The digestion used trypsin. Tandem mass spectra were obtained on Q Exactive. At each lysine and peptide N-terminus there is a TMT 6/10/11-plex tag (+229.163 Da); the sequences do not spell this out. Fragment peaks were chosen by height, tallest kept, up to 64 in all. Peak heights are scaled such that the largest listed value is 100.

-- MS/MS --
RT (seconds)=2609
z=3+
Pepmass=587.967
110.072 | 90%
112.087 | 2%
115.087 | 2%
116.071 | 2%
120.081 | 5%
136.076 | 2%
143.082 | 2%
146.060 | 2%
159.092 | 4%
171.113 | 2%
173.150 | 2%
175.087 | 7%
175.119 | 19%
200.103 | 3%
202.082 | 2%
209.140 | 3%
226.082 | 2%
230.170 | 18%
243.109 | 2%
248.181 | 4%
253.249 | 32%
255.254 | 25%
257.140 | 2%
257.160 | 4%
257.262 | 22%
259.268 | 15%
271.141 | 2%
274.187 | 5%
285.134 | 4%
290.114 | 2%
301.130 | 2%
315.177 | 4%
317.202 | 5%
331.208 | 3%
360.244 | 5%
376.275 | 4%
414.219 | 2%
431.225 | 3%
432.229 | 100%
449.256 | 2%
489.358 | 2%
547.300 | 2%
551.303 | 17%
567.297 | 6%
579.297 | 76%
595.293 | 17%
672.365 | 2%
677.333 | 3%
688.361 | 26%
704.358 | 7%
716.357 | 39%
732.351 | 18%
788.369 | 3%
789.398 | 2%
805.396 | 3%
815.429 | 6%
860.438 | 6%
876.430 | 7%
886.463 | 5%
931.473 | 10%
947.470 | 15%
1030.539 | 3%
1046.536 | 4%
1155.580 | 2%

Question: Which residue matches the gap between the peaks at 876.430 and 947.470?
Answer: The interval measures 71.040 and matches alanine (A), residue mass 71.037.

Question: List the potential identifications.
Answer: SDFHVASQNSWVR
Est. probability: 99%
Competing matches: none in contention

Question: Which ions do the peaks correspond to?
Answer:
- 110.072: imm H
- 112.087: imm R-NH3
- 120.081: imm F
- 159.092: imm W
- 171.113: internal VA
- 175.119: y1
- 202.082: internal NS
- 230.170: tag ion
- 243.109: internal QN
- 257.140: internal FH-CO
- 257.160: y2-NH3
- 274.187: y2
- 285.134: internal FH
- 317.202: b1
- 414.219: b2-H2O
- 432.229: b2
- 547.300: y4
- 551.303: a3
- 579.297: b3
- 688.361: a4
- 716.357: b4
- 789.398: y6
- 815.429: b5
- 876.430: y7
- 886.463: b6
- 947.470: y8
- 1046.536: y9

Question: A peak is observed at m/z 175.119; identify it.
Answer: m/z 175.119 is assigned as y1, that is, the last residue (R), charge 1+.

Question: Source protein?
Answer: Triosephosphate isomerase (KIW84_033044, A0A9D4XVV0, Pisum sativum), residues 58 to 70.

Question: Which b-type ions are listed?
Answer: b1, b2, b3, b4, b5 and b6.